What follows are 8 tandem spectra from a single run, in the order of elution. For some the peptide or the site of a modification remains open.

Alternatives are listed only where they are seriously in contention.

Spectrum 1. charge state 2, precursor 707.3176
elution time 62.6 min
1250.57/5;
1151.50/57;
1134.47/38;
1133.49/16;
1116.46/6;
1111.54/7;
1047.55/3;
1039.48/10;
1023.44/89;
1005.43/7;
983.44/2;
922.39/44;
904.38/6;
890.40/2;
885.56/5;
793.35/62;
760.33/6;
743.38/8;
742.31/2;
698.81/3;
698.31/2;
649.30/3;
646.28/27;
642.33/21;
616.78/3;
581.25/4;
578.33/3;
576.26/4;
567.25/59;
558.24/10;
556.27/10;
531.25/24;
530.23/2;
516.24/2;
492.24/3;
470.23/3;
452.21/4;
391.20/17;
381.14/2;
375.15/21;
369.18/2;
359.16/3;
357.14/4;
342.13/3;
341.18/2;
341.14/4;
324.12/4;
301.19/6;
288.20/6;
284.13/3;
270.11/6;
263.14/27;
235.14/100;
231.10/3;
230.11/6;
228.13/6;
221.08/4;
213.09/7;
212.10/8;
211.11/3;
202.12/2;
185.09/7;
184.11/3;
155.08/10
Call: YVQTEFDRPGSD
Certainty: very strong
Next best: -
Matched peaks:
1250.57/5 y11;
1151.50/57 y10;
1134.47/38 y10-NH3;
1133.49/16 y10-H2O;
1116.46/6 unknown;
1111.54/7 unknown;
1047.55/3 unknown;
1039.48/10 b8;
1023.44/89 y9;
1005.43/7 y9-H2O;
983.44/2 unknown;
922.39/44 y8;
904.38/6 y8-H2O;
890.40/2 unknown;
885.56/5 unknown;
793.35/62 y7;
760.33/6 unknown;
743.38/8 unknown;
742.31/2 unknown;
698.81/3 precursor-NH3++;
698.31/2 precursor-H2O++;
649.30/3 unknown;
646.28/27 y6;
642.33/21 unknown;
616.78/3 y11-H2O++;
581.25/4 unknown;
578.33/3 unknown;
576.26/4 y10++;
567.25/59 y10-H2O++;
558.24/10 unknown;
556.27/10 unknown;
531.25/24 y5;
530.23/2 unknown;
516.24/2 unknown;
492.24/3 b4;
470.23/3 unknown;
452.21/4 unknown;
391.20/17 b3;
381.14/2 unknown;
375.15/21 y4;
369.18/2 unknown;
359.16/3 internal QTE;
357.14/4 y4-H2O;
342.13/3 unknown;
341.18/2 unknown;
341.14/4 internal QTE-H2O;
324.12/4 unknown;
301.19/6 unknown;
288.20/6 unknown;
284.13/3 unknown;
270.11/6 unknown;
263.14/27 b2;
235.14/100 a2;
231.10/3 internal TE;
230.11/6 internal QT;
228.13/6 internal VQ;
221.08/4 y2;
213.09/7 internal TE-H2O;
212.10/8 internal QT-H2O;
211.11/3 unknown;
202.12/2 internal QT-CO;
185.09/7 unknown;
184.11/3 unknown;
155.08/10 internal PG

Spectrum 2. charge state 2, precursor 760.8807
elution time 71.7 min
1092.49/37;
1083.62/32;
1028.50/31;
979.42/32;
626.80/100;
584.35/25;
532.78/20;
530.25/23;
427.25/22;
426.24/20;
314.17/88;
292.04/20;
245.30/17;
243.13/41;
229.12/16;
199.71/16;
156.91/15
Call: IEAIINSM[+15.9949]TPEER at M+2
Certainty: strong
Next best: -
Matched peaks:
1092.49/37 y9;
1083.62/32 unknown;
1028.50/31 y9-CH4SO;
979.42/32 y8;
626.80/100 unknown;
584.35/25 unknown;
532.78/20 unknown;
530.25/23 y4;
427.25/22 b4;
426.24/20 unknown;
314.17/88 b3;
292.04/20 unknown;
245.30/17 unknown;
243.13/41 b2;
229.12/16 unknown;
199.71/16 unknown;
156.91/15 unknown

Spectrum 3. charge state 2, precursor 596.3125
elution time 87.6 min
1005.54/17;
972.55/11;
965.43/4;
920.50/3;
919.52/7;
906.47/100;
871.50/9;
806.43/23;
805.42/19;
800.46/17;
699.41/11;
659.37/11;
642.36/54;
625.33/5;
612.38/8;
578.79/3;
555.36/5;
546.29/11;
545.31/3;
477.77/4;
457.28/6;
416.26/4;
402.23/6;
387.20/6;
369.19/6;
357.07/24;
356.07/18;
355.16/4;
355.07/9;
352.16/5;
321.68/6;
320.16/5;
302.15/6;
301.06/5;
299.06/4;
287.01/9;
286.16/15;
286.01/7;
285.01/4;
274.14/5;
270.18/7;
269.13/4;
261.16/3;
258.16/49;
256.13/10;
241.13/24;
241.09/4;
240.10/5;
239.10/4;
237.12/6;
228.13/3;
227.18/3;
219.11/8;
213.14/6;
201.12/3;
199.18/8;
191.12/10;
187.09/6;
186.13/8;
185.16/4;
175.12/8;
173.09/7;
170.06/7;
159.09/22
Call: WVTYPEQIR
Certainty: very strong
Next best: -
Matched peaks:
1005.54/17 y8;
972.55/11 unknown;
965.43/4 unknown;
920.50/3 unknown;
919.52/7 unknown;
906.47/100 y7;
871.50/9 unknown;
806.43/23 unknown;
805.42/19 y6;
800.46/17 unknown;
699.41/11 unknown;
659.37/11 unknown;
642.36/54 y5;
625.33/5 y5-NH3;
612.38/8 unknown;
578.79/3 unknown;
555.36/5 unknown;
546.29/11 unknown;
545.31/3 y4;
477.77/4 unknown;
457.28/6 unknown;
416.26/4 y3;
402.23/6 unknown;
387.20/6 b3;
369.19/6 b3-H2O;
357.07/24 unknown;
356.07/18 unknown;
355.16/4 internal PEQ;
355.07/9 unknown;
352.16/5 unknown;
321.68/6 y5++;
320.16/5 unknown;
302.15/6 unknown;
301.06/5 unknown;
299.06/4 unknown;
287.01/9 unknown;
286.16/15 b2;
286.01/7 unknown;
285.01/4 unknown;
274.14/5 unknown;
270.18/7 unknown;
269.13/4 unknown;
261.16/3 unknown;
258.16/49 a2;
256.13/10 unknown;
241.13/24 unknown;
241.09/4 unknown;
240.10/5 unknown;
239.10/4 unknown;
237.12/6 unknown;
228.13/3 unknown;
227.18/3 unknown;
219.11/8 unknown;
213.14/6 unknown;
201.12/3 internal VT;
199.18/8 unknown;
191.12/10 unknown;
187.09/6 unknown;
186.13/8 unknown;
185.16/4 unknown;
175.12/8 y1;
173.09/7 unknown;
170.06/7 unknown;
159.09/22 W immonium

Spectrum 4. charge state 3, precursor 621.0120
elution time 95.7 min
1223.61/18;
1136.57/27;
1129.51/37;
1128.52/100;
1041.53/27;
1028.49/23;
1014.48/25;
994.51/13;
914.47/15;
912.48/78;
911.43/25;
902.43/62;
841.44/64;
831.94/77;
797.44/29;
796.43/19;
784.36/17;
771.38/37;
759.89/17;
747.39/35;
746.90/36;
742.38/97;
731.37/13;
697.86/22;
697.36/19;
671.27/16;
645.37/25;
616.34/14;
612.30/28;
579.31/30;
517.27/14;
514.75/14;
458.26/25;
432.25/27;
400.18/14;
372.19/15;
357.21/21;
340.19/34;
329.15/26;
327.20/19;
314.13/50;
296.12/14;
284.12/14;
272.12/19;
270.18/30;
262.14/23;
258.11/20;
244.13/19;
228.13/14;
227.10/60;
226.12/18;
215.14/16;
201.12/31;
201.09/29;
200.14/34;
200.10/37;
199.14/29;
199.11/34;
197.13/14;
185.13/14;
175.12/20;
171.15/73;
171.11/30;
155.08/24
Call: VVAVVGISPKPERPSYY
Certainty: strong
Next best: -
Matched peaks:
1223.61/18 y10;
1136.57/27 y9;
1129.51/37 unknown;
1128.52/100 unknown;
1041.53/27 unknown;
1028.49/23 unknown;
1014.48/25 unknown;
994.51/13 unknown;
914.47/15 unknown;
912.48/78 unknown;
911.43/25 y7;
902.43/62 unknown;
841.44/64 unknown;
831.94/77 y15++;
797.44/29 unknown;
796.43/19 y14++;
784.36/17 unknown;
771.38/37 unknown;
759.89/17 unknown;
747.39/35 unknown;
746.90/36 y13++;
742.38/97 unknown;
731.37/13 unknown;
697.86/22 y12++ M+1;
697.36/19 y12++;
671.27/16 unknown;
645.37/25 unknown;
616.34/14 unknown;
612.30/28 y10++;
579.31/30 unknown;
517.27/14 unknown;
514.75/14 unknown;
458.26/25 unknown;
432.25/27 unknown;
400.18/14 unknown;
372.19/15 unknown;
357.21/21 unknown;
340.19/34 unknown;
329.15/26 unknown;
327.20/19 unknown;
314.13/50 unknown;
296.12/14 unknown;
284.12/14 unknown;
272.12/19 unknown;
270.18/30 b3;
262.14/23 unknown;
258.11/20 unknown;
244.13/19 unknown;
228.13/14 unknown;
227.10/60 unknown;
226.12/18 unknown;
215.14/16 unknown;
201.12/31 unknown;
201.09/29 unknown;
200.14/34 unknown;
200.10/37 unknown;
199.14/29 b2;
199.11/34 unknown;
197.13/14 unknown;
185.13/14 unknown;
175.12/20 unknown;
171.15/73 a2;
171.11/30 unknown;
155.08/24 unknown

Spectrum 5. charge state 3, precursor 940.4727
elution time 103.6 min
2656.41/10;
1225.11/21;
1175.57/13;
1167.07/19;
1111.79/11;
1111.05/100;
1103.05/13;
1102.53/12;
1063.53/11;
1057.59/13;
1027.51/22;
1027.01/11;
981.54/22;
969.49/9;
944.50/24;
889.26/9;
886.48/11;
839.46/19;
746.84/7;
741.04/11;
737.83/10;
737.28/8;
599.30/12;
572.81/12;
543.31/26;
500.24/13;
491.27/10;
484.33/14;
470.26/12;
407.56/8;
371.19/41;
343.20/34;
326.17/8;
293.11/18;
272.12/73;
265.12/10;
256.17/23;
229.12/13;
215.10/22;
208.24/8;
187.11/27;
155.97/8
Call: DVGVVEPAN[+0.9840]YNSSTQTVISGEKPAVEK
Certainty: moderate
Next best: DVGVVEPANYN[+0.9840]SSTQTVISGEKPAVEK (very weak)
Too few site-determining ions to place the modification firmly.
Matched peaks, taking the likeliest candidate:
2656.41/10 unknown;
1225.11/21 y23++;
1175.57/13 y22++;
1167.07/19 y22-NH3++;
1111.79/11 unknown;
1111.05/100 y21++;
1103.05/13 unknown;
1102.53/12 y21-NH3++;
1063.53/11 unknown;
1057.59/13 y10;
1027.51/22 y19++ M+1;
1027.01/11 y19++;
981.54/22 unknown;
969.49/9 y18++;
944.50/24 y9;
889.26/9 unknown;
886.48/11 unknown;
839.46/19 y8-H2O;
746.84/7 unknown;
741.04/11 unknown;
737.83/10 unknown;
737.28/8 unknown;
599.30/12 b6;
572.81/12 unknown;
543.31/26 y5;
500.24/13 unknown;
491.27/10 unknown;
484.33/14 unknown;
470.26/12 b5;
407.56/8 unknown;
371.19/41 b4;
343.20/34 a4;
326.17/8 unknown;
293.11/18 unknown;
272.12/73 b3;
265.12/10 unknown;
256.17/23 internal VGV;
229.12/13 internal VE;
215.10/22 b2;
208.24/8 unknown;
187.11/27 a2;
155.97/8 unknown

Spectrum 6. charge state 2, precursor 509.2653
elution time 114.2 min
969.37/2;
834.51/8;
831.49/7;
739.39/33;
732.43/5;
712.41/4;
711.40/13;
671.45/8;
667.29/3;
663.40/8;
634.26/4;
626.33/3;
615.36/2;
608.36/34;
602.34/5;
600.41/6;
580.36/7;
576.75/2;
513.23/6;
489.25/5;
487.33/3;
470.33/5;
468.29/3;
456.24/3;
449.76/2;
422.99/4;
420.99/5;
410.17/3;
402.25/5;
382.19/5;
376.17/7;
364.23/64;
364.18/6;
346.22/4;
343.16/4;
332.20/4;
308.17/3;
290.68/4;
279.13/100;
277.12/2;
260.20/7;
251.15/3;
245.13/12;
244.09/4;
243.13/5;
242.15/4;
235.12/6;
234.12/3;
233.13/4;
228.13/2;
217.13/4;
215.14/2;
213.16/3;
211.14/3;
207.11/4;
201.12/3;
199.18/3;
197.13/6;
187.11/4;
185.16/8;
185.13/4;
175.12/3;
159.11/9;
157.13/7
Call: no peptide assigned

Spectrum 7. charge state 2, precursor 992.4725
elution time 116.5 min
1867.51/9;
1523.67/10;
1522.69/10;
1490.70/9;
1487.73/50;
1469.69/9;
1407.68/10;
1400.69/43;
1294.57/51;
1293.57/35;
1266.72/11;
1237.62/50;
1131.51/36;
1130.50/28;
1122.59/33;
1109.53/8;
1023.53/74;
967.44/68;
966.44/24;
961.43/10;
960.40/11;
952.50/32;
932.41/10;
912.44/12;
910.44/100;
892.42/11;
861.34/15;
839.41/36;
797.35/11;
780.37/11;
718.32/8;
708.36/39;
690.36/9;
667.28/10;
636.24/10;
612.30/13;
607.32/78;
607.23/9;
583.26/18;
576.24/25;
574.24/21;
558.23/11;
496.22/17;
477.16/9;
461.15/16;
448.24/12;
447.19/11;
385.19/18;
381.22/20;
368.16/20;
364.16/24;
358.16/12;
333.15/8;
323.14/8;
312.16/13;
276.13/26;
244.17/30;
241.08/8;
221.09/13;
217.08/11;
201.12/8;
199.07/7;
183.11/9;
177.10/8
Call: YGFQSYDVIAMTPEHPK at M+1
Certainty: very strong
Next best: -
Matched peaks:
1867.51/9 unknown;
1523.67/10 unknown;
1522.69/10 unknown;
1490.70/9 unknown;
1487.73/50 y13;
1469.69/9 y13-H2O;
1407.68/10 unknown;
1400.69/43 y12;
1294.57/51 unknown;
1293.57/35 unknown;
1266.72/11 unknown;
1237.62/50 y11;
1131.51/36 unknown;
1130.50/28 unknown;
1122.59/33 y10;
1109.53/8 unknown;
1023.53/74 y9;
967.44/68 unknown;
966.44/24 unknown;
961.43/10 unknown;
960.40/11 b8;
952.50/32 unknown;
932.41/10 a8;
912.44/12 unknown;
910.44/100 y8;
892.42/11 y8-H2O;
861.34/15 b7;
839.41/36 y7;
797.35/11 unknown;
780.37/11 unknown;
718.32/8 unknown;
708.36/39 y6;
690.36/9 y6-H2O;
667.28/10 unknown;
636.24/10 unknown;
612.30/13 unknown;
607.32/78 y5;
607.23/9 unknown;
583.26/18 b5;
576.24/25 unknown;
574.24/21 unknown;
558.23/11 unknown;
496.22/17 b4;
477.16/9 unknown;
461.15/16 unknown;
448.24/12 unknown;
447.19/11 unknown;
385.19/18 unknown;
381.22/20 y3;
368.16/20 b3;
364.16/24 internal PEH;
358.16/12 unknown;
333.15/8 unknown;
323.14/8 unknown;
312.16/13 unknown;
276.13/26 internal FQ;
244.17/30 y2;
241.08/8 unknown;
221.09/13 b2;
217.08/11 unknown;
201.12/8 unknown;
199.07/7 unknown;
183.11/9 unknown;
177.10/8 unknown

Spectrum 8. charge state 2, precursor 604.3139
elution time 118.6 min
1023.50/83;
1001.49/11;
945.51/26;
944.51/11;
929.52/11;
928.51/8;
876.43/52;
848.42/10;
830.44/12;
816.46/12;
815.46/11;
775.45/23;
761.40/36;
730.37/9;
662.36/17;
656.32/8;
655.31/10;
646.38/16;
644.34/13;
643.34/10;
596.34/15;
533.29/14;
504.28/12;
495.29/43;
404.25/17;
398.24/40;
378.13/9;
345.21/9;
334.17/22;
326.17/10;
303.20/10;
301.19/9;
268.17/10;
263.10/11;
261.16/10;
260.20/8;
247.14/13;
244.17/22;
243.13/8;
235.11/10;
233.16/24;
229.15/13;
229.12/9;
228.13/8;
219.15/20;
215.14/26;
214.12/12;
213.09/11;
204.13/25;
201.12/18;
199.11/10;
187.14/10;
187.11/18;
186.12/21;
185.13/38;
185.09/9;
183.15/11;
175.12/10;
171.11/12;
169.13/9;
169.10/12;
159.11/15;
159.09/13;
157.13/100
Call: ALFDDLETVGK
Certainty: very strong
Next best: -
Matched peaks:
1023.50/83 y9;
1001.49/11 unknown;
945.51/26 unknown;
944.51/11 unknown;
929.52/11 unknown;
928.51/8 unknown;
876.43/52 y8;
848.42/10 unknown;
830.44/12 unknown;
816.46/12 unknown;
815.46/11 unknown;
775.45/23 unknown;
761.40/36 y7;
730.37/9 unknown;
662.36/17 unknown;
656.32/8 unknown;
655.31/10 unknown;
646.38/16 y6;
644.34/13 unknown;
643.34/10 unknown;
596.34/15 unknown;
533.29/14 y5;
504.28/12 unknown;
495.29/43 unknown;
404.25/17 y4;
398.24/40 unknown;
378.13/9 internal FDD;
345.21/9 unknown;
334.17/22 unknown;
326.17/10 unknown;
303.20/10 y3;
301.19/9 unknown;
268.17/10 unknown;
263.10/11 unknown;
261.16/10 unknown;
260.20/8 unknown;
247.14/13 unknown;
244.17/22 unknown;
243.13/8 unknown;
235.11/10 unknown;
233.16/24 unknown;
229.15/13 unknown;
229.12/9 unknown;
228.13/8 unknown;
219.15/20 unknown;
215.14/26 unknown;
214.12/12 unknown;
213.09/11 unknown;
204.13/25 y2;
201.12/18 unknown;
199.11/10 unknown;
187.14/10 unknown;
187.11/18 y2-NH3;
186.12/21 y2-H2O;
185.13/38 b2;
185.09/9 unknown;
183.15/11 unknown;
175.12/10 unknown;
171.11/12 unknown;
169.13/9 unknown;
169.10/12 unknown;
159.11/15 unknown;
159.09/13 unknown;
157.13/100 a2

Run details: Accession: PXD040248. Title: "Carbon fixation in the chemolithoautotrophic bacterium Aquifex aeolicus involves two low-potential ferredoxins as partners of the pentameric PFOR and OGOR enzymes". Sample species: Aquifex aeolicus. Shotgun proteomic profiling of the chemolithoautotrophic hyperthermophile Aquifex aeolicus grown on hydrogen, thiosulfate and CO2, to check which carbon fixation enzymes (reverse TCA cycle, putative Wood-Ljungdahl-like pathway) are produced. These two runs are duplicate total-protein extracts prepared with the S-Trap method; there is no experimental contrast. Sample conditions: strain: VF5; material: cells; medium: SME mineral medium with thiosulfate under H2/CO2; time: late exponential phase; extract: total protein extract (5% SDS), S-Trap digestion. The proteins were cleaved with trypsin. MS/MS on Q Exactive, fragmentation by HCD.